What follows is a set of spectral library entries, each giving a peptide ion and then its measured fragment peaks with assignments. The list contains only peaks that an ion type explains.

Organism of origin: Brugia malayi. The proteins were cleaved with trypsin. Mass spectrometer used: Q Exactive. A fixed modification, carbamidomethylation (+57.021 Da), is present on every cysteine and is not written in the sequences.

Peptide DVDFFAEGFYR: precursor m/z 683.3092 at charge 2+
102.055:15 "imm. E";
112.087:7 "imm. R-NH3";
120.081:100 "imm. F";
136.075:36 "imm. Y";
158.092:9 "y1-NH3";
159.076:5 "int(EG-CO)";
173.092:8 "int(AE-CO)";
175.118:26 "y1";
177.102:5 "int(GF-CO)";
187.071:7 "int(EG)";
187.107:91 "a2";
201.087:8 "int(AE)";
205.097:6 "int(GF)";
215.102:36 "b2";
219.112:5 "int(FA)";
235.107:22 "int(DF-CO)";
258.108:7 "int(AEG)";
263.102:11 "int(DF)";
321.156:14 "y2-NH3";
330.128:35 "b3";
477.196:5 "b4";
485.250:4 "y3";
542.271:22 "y4";
671.311:12 "y5";
742.351:32 "y6";
889.418:32 "y7";
1036.486:15 "y8";
1151.515:19 "y9"
Probability: 99%

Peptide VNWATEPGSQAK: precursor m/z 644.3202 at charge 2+
101.071:10 "imm. Q";
129.102:25 "y1-H2O";
130.087:10 "y1-NH3";
147.113:15 "y1";
159.091:53 "imm. W";
186.123:8 "a2";
197.092:17 "b2-NH3";
214.118:57 "b2";
216.098:10 "int(SQ)";
227.102:18 "int(EP)";
273.134:12 "int(NW-CO)";
301.129:8 "int(NW)";
370.171:12 "int(PGSQ)";
383.172:8 "b3-NH3";
400.198:24 "b3";
441.208:9 "int(PGSQA)";
454.207:13 "b4-NH3";
471.233:12 "b4";
528.760:10 "y10-H2O++";
537.764:16 "y10++";
587.314:100 "y6";
635.313:8 "p-H2O++";
716.357:12 "y7";
817.406:60 "y8";
888.440:36 "y9";
1074.516:27 "y10"
Probability: 99%

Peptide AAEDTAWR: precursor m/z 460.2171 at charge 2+
102.055:38 "imm. E";
112.087:6 "imm. R-NH3";
115.087:100 "a2";
143.082:78 "b2";
145.097:4 "int(TA-CO)";
155.082:10 "int(TA-H2O)";
158.093:8 "y1-NH3";
159.092:38 "imm. W";
173.092:24 "int(TA)";
175.119:60 "y1";
201.087:17 "int(AE)";
227.066:11 "int(ED-H2O)";
245.077:11 "int(ED)";
272.125:4 "b3";
316.114:6 "int(AED)";
344.173:21 "y2-NH3";
361.198:32 "y2";
387.152:4 "b4";
415.208:4 "y3-NH3";
432.236:28 "y3";
533.284:62 "y4";
630.300:8 "y5-H2O";
648.311:60 "y5";
759.341:16 "y6-H2O";
777.354:60 "y6";
848.388:9 "y7"
Probability: 99%

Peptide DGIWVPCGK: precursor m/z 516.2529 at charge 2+
129.102:57 "y1-H2O";
130.086:15 "y1-NH3";
145.060:6 "a2";
147.112:15 "y1";
159.091:37 "imm. W";
173.055:6 "b2";
186.123:11 "y2-H2O";
187.107:8 "y2-NH3";
204.133:14 "y2";
258.144:18 "a3";
286.138:12 "b3";
364.163:24 "y3";
461.216:100 "y4";
472.217:6 "b4";
560.283:17 "y5";
746.362:38 "y6"
Probability: 99%

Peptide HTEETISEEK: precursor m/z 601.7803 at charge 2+
102.055:11 "imm. E";
110.072:100 "imm. H";
129.102:21 "y1-H2O";
130.087:13 "y1-NH3";
147.113:12 "y1";
189.087:2 "int(SE-CO)";
201.124:2 "int(IS)";
203.102:7 "int(TE-CO)";
211.119:7 "a2";
213.087:4 "int(TE-H2O)";
217.082:4 "int(SE)";
221.104:4 "b2-H2O";
231.098:9 "int(TE)";
239.114:17 "b2";
241.082:3 "int(EE-H2O)";
258.145:15 "y2-H2O";
259.092:2 "int(EE)";
276.156:8 "y2";
342.129:4 "int(TEE-H2O)";
346.125:2 "int(SEE)";
360.140:5 "int(TEE)";
368.156:3 "b3";
387.187:4 "y3-H2O";
405.198:2 "y3";
461.186:1 "int(TEET)";
479.190:2 "b4-H2O";
492.230:7 "y4";
497.199:3 "b4";
570.252:2 "a5";
580.236:8 "b5-H2O";
592.775:47 "p-H2O++";
598.245:6 "b5";
693.319:3 "b6-H2O";
706.364:1 "y6";
711.330:3 "b6";
780.348:2 "b7-H2O";
835.408:2 "y7";
909.393:5 "b8-H2O";
927.403:3 "b8";
964.447:8 "y8";
1038.438:2 "b9-H2O";
1056.443:2 "b9";
1065.495:8 "y9"
Probability: 99%